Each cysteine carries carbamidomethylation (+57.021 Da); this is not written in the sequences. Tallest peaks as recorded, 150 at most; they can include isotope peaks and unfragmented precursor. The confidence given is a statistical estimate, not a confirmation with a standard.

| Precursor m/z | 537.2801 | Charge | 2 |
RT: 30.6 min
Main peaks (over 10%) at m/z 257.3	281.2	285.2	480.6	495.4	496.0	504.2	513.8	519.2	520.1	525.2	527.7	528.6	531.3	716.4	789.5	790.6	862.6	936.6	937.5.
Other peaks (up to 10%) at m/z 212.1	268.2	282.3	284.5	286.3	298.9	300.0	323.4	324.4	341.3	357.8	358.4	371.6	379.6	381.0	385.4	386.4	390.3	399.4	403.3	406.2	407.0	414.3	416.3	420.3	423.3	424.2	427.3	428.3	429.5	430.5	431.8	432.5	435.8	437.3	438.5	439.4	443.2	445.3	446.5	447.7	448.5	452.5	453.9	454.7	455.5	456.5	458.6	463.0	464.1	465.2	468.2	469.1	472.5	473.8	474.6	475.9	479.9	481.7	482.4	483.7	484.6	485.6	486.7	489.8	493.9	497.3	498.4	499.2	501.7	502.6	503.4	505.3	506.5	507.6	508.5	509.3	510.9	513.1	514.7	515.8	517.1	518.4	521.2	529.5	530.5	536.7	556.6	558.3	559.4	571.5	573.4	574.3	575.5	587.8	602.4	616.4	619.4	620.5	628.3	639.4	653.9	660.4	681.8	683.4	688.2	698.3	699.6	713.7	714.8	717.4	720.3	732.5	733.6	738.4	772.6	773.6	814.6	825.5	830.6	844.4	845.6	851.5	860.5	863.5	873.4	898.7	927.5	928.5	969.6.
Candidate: HFGLFNPNK 99%
Modifications: none
Calculated monoisotopic mass: 1072.5454 Da
Explained intensity: 34%
Bond coverage: 7 of 8
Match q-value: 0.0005
Measured neutral mass: 1072.546 Da
Order not shown by the fragments: P7-N8
Ions assigned: 257.3: a2, 285.2: b2, 358.4: y3, 437.3: b4-H2O, 528.6: precursor-H2O^2, 602.4: b5, 619.4: y5, 620.5: y5 iso1, 716.4: b6, 717.4: b6 iso1, 732.5: y6, 733.6: y6 iso1, 789.5: y7, 790.6: y7 iso1, 927.5: b8, 936.6: y8, 937.5: y8 iso1

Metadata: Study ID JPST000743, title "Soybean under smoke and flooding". Proteolytic enzyme: trypsin. Spectrometer: LTQ Orbitrap. The fragment scans are low resolution (about ±0.5 m/z).